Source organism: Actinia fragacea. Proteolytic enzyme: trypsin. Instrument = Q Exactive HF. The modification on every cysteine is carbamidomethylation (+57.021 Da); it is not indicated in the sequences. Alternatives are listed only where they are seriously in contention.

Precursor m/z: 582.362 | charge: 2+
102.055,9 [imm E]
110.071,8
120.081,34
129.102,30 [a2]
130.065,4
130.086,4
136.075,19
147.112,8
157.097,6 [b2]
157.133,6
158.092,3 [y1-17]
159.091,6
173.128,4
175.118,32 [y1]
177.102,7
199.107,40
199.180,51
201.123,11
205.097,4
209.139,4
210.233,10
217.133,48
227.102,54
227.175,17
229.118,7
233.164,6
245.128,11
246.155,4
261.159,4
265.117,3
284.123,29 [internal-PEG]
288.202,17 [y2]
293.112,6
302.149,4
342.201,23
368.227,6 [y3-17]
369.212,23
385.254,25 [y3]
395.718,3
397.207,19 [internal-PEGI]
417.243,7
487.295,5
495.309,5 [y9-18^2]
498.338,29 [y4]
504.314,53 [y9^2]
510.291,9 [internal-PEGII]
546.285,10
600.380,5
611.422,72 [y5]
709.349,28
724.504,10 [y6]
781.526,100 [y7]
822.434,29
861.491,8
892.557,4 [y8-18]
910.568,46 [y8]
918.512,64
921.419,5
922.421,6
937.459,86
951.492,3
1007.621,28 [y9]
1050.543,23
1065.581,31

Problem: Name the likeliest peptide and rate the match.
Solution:
1) GVPEGIILPIR (prob. 99%)